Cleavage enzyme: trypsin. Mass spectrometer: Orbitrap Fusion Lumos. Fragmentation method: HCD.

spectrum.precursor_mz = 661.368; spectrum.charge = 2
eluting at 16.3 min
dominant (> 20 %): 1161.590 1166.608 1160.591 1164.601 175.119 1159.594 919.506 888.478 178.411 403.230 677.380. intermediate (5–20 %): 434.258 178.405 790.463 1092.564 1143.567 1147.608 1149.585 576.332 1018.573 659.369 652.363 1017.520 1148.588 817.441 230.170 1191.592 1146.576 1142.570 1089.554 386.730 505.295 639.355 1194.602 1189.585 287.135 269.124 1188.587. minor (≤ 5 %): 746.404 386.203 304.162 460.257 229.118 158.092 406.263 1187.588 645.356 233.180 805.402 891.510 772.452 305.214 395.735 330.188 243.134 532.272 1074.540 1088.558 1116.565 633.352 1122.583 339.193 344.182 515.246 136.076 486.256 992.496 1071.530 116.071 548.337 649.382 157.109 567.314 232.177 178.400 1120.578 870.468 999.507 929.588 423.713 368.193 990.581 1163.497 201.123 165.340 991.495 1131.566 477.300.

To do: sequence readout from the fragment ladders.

In neutral form, the 2+ precursor at m/z 661.368 has a mass of 1320.721 Da.

Stepping through the y ions from the C-terminus, beginning from water plus a proton (19.018):
y1 175.119: +156.101 = R
y2 304.162: +129.043 = E
y3 403.230: +99.068 = V
y4 532.272: +129.042 = E
y5 645.356: +113.084 = L/I
y6 746.404: +101.048 = T
y7 817.441: +71.037 = A
y8 888.478: +71.037 = A
Final y -> MH+: 433.25 = E with the terminal +304.21

b fragments, read from the N-terminus, starting with one proton (1.007):
b1 434.258: +433.251 = E with the terminal +304.21
b2 505.295: +71.037 = A
b3 576.332: +71.037 = A
b4 677.380: +101.048 = T
b5 790.463: +113.083 = L/I
b6 919.506: +129.043 = E
b7 1018.573: +99.067 = V
b8 1147.608: +129.035 = E
Delta (MH+ - H2O - last b): 156.11 = R

Match = (tmtpro)-EAATLEVER, mass (calc.) = 1320.721 Da. The ladders do not distinguish L from I.

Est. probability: 99%
Assignments: [(175.119, "y_1"), (304.162, "y_2"), (403.230, "y_3"), (532.272, "y_4"), (645.356, "y_5"), (746.404, "y_6"), (817.441, "y_7"), (888.478, "y_8"), (434.258, "b_1"), (505.295, "b_2"), (576.332, "b_3"), (677.380, "b_4"), (790.463, "b_5"), (919.506, "b_6"), (1018.573, "b_7"), (1147.608, "b_8"), (157.109, "y_1-H2O"), (158.092, "y_1-NH3"), (287.135, "y_2-NH3"), (386.203, "y_3-NH3"), (515.246, "y_4-NH3"), (870.468, "y_8-H2O"), (659.369, "b_4-H2O"), (772.452, "b_5-H2O"), (406.263, "a_1"), (477.300, "a_2"), (548.337, "a_3"), (649.382, "a_4"), (891.510, "a_6"), (990.581, "a_7"), (652.363, "p-H2O^2"), (344.182, "internal-TLE"), (305.214, "intact tag")]